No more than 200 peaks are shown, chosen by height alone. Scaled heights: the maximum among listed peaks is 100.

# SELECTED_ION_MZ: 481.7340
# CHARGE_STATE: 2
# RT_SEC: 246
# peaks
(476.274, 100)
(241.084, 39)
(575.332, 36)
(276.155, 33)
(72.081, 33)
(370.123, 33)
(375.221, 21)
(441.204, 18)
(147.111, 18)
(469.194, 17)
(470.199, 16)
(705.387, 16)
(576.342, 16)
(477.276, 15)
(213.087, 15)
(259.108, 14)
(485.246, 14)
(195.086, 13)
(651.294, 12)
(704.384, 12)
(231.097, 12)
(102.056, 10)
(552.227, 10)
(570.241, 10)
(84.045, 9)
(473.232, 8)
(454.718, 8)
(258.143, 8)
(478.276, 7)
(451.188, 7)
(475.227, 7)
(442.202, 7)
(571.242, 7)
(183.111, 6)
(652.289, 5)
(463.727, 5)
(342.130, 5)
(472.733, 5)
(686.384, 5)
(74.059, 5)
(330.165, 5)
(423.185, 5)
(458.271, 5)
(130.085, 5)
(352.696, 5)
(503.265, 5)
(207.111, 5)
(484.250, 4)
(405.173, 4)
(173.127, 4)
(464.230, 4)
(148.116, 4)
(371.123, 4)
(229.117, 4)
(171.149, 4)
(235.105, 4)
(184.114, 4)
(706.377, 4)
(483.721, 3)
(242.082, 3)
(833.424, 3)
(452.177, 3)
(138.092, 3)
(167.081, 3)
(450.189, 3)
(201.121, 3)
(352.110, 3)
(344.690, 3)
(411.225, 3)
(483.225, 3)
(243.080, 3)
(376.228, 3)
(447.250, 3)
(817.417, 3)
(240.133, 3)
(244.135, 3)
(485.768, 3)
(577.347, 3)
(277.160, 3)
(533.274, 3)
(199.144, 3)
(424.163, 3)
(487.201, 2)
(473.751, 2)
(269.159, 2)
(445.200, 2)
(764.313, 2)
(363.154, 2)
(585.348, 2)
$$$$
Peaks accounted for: 147.111 is y1 +K, 276.155 is y2 +E, 375.221 is y3 +V, 476.274 is y4 +T, 575.332 is y5 +V, 704.384 is y6 +E, 352.696 is y6++, 833.424 is y7 +E, 487.201 is b4, 130.085 is y1-NH3, 258.143 is y2-H2O, 686.384 is y6-H2O, 241.084 is b2-H2O, 370.123 is b3-H2O, 469.194 is b4-H2O, 570.241 is b5-H2O, 102.056 is a1, 231.097 is a2, 472.733 is precursor-H2O++, 473.232 is precursor-NH3++, 173.127 is int VT-CO, 183.111 is int VT-H2O, 201.121 is int VT, 229.117 is int EV, 330.165 is int EVT, 72.081 is immonium V, 74.059 is immonium T, 84.045 is immonium E-H2O, 148.116 is y1 isotope, 277.160 is y2 isotope, 376.228 is y3 isotope, 477.276 is y4 isotope, 478.276 is y4 2nd isotope, 571.242 is b5-H2O isotope
Proposed peptide: EEEVTVEK
Confidence in the match: firm
Modified residues: none
Formula: C40H67N9O18
Calculated monoisotopic mass: 961.4604 Da
Precursor error: -7.2 ppm
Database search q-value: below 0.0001
Protein: Acyl carrier protein (acpP, Q88LL5)
Protein's organism: Pseudomonas putida
Neutral mass: 961.453 Da
Residues the ladder does not order: none

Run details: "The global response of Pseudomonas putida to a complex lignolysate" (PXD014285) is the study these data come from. The sample was sourced from Pseudomonas putida KT2440. The sample: strain: KT2440; material: cell pellet; time: 10 hours. Digest: trypsin. Recorded on 6550 iFunnel Q-TOF LC/MS.